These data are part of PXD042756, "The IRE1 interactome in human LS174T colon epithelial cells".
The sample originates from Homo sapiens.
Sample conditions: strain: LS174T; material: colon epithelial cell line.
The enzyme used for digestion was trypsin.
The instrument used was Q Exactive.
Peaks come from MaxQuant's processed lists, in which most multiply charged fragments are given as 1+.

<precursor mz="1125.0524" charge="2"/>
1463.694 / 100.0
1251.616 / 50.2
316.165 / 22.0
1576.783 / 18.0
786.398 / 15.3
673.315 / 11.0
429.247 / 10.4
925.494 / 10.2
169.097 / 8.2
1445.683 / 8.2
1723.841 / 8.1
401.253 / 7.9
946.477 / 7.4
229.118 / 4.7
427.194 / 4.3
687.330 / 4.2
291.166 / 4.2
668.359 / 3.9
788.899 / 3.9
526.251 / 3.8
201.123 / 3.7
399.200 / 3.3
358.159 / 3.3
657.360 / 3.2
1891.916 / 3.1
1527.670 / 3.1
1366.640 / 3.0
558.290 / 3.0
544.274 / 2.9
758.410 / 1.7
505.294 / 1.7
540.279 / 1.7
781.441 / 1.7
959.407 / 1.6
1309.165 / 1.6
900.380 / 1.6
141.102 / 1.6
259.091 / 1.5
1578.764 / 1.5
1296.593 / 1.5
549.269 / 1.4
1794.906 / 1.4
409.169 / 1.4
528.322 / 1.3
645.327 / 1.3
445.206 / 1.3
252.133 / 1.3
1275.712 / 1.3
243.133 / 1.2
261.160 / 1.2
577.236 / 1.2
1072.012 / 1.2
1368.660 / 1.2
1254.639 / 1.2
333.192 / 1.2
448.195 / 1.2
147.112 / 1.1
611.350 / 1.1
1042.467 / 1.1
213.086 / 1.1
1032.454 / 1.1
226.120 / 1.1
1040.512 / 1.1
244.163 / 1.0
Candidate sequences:
* VEEPAFLPDPNDGSLYTLGSK, probability 0.99
Precursor mass error: +0.1 ppm; Intensity explained: 83%; Cleavages seen: 15 of 20; Protein: Serine/threonine-protein kinase/endoribonuclease IRE1 (ERN1, O75460); Peptide ends: one end was not made by the enzyme; Order not shown by the fragments: V1-E2, P10-N11, G13-S14, T17-L18, G19-S20
Peak annotations:
1463.694 / 100.0 (y14+)
1251.616 / 50.2 (y12+)
316.165 / 22.0 (PAF internal)
1576.783 / 18.0 (y15+)
786.398 / 15.3 (b7+)
673.315 / 11.0 (b6+)
429.247 / 10.4 (PAFL internal)
925.494 / 10.2 (y9+)
169.097 / 8.2 (PA internal)
1445.683 / 8.2 (y14-H2O+)
1723.841 / 8.1 (y16+)
401.253 / 7.9 (?)
946.477 / 7.4 (y18++)
229.118 / 4.7 (b2+)
427.194 / 4.3 (?)
687.330 / 4.2 (?)
291.166 / 4.2 (y3+)
668.359 / 3.9 (y6+)
788.899 / 3.9 (y15++)
526.251 / 3.8 (b5+)
201.123 / 3.7 (a2+)
399.200 / 3.3 (?)
358.159 / 3.3 (b3+)
657.360 / 3.2 (?)
1891.916 / 3.1 (y18+)
1527.670 / 3.1 (?)
1366.640 / 3.0 (y13+)
558.290 / 3.0 (?)
544.274 / 2.9 (?)
758.410 / 1.7 (a7+)
505.294 / 1.7 (y5+)
540.279 / 1.7 (?)
781.441 / 1.7 (y7+)
959.407 / 1.6 (?)
1309.165 / 1.6 (?)
900.380 / 1.6 (?)
141.102 / 1.6 (PA-CO internal)
259.091 / 1.5 (EE internal)
1578.764 / 1.5 (?)
1296.593 / 1.5 (?)
549.269 / 1.4 (?)
1794.906 / 1.4 (y17+)
409.169 / 1.4 (?)
528.322 / 1.3 (?)
645.327 / 1.3 (?)
445.206 / 1.3 (EPAF internal)
252.133 / 1.3 (?)
1275.712 / 1.3 (?)
243.133 / 1.2 (?)
261.160 / 1.2 (FL internal)
577.236 / 1.2 (?)
1072.012 / 1.2 (?)
1368.660 / 1.2 (?)
1254.639 / 1.2 (?)
333.192 / 1.2 (?)
448.195 / 1.2 (?)
147.112 / 1.1 (y1+)
611.350 / 1.1 (?)
1042.467 / 1.1 (?)
213.086 / 1.1 (PD internal)
1032.454 / 1.1 (?)
226.120 / 1.1 (?)
1040.512 / 1.1 (y10+)
244.163 / 1.0 (?)